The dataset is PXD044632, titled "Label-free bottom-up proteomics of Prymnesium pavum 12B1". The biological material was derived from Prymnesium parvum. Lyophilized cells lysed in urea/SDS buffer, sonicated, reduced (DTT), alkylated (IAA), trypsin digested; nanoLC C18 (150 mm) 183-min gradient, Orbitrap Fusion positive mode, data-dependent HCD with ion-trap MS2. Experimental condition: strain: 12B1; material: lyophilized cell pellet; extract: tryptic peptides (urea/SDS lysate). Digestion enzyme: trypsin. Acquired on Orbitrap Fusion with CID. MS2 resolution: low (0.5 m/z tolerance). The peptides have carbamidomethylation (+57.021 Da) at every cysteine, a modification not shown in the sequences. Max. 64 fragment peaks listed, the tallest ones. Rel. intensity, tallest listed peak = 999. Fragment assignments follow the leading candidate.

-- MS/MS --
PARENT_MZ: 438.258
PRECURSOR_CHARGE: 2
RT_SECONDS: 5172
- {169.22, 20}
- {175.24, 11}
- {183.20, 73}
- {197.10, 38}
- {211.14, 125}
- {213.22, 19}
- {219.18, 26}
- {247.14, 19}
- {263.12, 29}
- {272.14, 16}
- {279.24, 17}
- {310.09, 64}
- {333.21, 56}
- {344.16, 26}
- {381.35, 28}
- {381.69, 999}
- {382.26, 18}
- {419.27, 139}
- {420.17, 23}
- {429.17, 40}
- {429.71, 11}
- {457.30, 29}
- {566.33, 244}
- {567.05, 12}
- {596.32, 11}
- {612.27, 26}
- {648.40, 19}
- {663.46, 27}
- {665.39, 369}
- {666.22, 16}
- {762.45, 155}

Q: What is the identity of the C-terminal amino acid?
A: Arginine, R.

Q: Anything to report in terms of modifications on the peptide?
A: Nope.

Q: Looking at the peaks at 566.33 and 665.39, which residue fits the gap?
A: The match is valine (V): gap 99.06, residue mass 99.07.

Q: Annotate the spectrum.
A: y2 (272.14), y3 (419.27), y4 (566.33), y5 (665.39), y5²⁺ (333.21), y6 (762.45), y6²⁺ (381.69), b2 (211.14), b3 (310.09), b4 (457.30), a2 (183.20), y3 isotope (420.17), y5 isotope (666.22)

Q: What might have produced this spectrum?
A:
#1 IPVFFPR (0.99)

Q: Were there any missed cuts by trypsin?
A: It has none.